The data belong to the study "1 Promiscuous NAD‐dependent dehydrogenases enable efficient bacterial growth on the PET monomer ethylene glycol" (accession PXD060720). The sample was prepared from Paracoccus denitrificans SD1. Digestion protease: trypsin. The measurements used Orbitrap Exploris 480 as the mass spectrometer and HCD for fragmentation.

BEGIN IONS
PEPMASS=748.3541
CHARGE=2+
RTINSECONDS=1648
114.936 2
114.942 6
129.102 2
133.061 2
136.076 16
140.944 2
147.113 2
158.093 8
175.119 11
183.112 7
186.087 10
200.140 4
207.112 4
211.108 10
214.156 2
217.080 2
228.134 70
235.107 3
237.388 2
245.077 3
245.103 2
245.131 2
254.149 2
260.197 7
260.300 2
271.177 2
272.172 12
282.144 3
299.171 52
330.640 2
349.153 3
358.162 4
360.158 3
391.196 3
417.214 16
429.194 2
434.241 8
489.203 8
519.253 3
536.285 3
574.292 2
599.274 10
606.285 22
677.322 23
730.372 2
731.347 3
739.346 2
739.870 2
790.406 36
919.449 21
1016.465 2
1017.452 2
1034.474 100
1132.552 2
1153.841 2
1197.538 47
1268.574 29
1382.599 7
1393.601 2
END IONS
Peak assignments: {"175.119": "y1 +R", "391.196": "y3 +SE", "519.253": "y4 +Q", "606.285": "y5 +S", "677.322": "y6 +A", "790.406": "y7 +L", "919.449": "y8 +E", "1034.474": "y9 +N[Deamidated]", "1197.538": "y10 +Y", "599.274": "y10^2", "1268.574": "y11 +A", "228.134": "b2 +IN", "299.171": "b3 +A", "158.093": "y1-NH3", "1016.465": "y9-H2O", "1017.452": "y9-NH3", "211.108": "b2-NH3", "282.144": "b3-NH3", "200.140": "a2", "271.177": "a3", "739.346": "precursor-H2O^2", "186.087": "int. NA", "207.112": "int. AY-CO", "217.080": "int. SE", "235.107": "int. AY", "245.077": "int. N[Deamidated]E", "349.153": "int. NAY", "358.162": "int. N[Deamidated]EL", "136.076": "imm Y"}
Putative peptide: INAYN[Deamidated]ELASQSER
P(correct): 99%
Modified residues: deamidation on N5
Chemical formula: C62H98N18O25
Monoisotopic mass: 1494.6951 Da
Precursor mass error: -0.9 ppm
Matched intensity: 81%
From protein: Energy-dependent translational throttle protein EttA (ettA, A1B3K6)
Taxon: Paracoccus denitrificans
Observed mass: 1494.694 Da